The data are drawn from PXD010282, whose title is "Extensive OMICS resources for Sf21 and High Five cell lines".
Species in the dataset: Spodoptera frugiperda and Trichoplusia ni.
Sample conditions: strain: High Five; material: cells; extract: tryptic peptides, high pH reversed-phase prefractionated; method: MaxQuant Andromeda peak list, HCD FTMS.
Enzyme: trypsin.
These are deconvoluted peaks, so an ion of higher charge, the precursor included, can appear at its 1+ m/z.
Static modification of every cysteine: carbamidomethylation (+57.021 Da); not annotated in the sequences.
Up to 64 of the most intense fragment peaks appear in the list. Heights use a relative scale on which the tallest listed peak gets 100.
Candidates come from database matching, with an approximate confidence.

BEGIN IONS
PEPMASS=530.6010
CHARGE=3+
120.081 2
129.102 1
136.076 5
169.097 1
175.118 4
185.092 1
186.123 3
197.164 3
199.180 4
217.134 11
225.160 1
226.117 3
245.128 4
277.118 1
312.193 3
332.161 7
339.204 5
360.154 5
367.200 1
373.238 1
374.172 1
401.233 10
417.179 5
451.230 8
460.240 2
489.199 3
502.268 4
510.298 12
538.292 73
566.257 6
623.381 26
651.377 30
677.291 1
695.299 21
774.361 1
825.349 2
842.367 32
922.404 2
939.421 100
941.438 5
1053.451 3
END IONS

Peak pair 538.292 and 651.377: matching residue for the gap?
gap=113.085; residue=leucine or isoleucine (L/I); residue mass=113.084

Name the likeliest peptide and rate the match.
RLMHIPFEDFER
Confidence: very strong, 99%

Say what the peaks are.
mz,ion
939.42,y7
538.29,b4
842.37,y6
651.38,b5
623.38,a5
695.30,y5
510.30,a4
217.13,PF-CO internal
401.23,b3
451.23,y3
566.26,y4
175.12,y1
245.13,PF internal
489.20,PFED internal
226.12,y3++
120.08,Imm-F
825.35,y6-NH3
373.24,a3
677.29,y5-H2O
277.12,FE internal
374.17,PFE internal

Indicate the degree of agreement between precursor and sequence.
That is an error of -0.5 ppm, since the calculated m/z is 530.6013.

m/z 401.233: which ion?
The ion observed at m/z 401.233 is b3. It represents the first 3 residues (RLM), charge 1+.

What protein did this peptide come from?
Dynein heavy chain, cytoplasmic (LOC118274050, A0A9R0EEP0, Spodoptera frugiperda), residues 399 to 410 (other genes whose proteins hold it: 2).

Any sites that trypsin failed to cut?
After R1; 1 in total.